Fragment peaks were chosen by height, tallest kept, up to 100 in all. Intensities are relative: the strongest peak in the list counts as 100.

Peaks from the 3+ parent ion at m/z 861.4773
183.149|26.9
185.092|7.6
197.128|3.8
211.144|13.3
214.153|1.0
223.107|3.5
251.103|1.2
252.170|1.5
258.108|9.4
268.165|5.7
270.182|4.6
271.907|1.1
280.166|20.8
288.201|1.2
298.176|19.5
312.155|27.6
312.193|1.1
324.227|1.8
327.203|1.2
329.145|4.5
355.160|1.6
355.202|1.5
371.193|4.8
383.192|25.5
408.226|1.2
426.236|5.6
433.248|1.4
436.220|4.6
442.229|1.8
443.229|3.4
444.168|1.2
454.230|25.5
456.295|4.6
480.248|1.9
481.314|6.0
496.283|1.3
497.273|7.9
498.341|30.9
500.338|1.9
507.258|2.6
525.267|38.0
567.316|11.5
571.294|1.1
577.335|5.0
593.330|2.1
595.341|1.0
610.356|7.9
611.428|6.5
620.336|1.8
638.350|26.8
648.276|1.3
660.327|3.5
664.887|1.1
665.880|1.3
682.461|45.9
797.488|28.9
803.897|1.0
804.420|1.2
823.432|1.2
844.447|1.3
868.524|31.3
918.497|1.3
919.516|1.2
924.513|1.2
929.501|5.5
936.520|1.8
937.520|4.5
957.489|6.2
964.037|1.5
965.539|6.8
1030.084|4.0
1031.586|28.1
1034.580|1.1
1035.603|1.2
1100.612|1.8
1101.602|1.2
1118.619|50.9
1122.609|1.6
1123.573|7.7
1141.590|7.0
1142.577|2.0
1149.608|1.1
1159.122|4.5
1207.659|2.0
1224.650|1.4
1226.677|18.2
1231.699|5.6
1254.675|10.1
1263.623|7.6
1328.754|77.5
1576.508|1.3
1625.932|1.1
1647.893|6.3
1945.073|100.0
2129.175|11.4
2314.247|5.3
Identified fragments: none
Peptide matches: unidentified

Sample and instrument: The sample originates from Verticillium dahliae JR2. The sample: strain: JR2; material: mycelium; medium: potato dextrose medium; time: 5 days growth; extract: GFP-Trap pull-down eluate. Enzymatic digestion was performed using trypsin. Note that the instrument was Q Exactive HF. Fragment peaks have been charge-reduced to 1+ wherever their charge could be determined.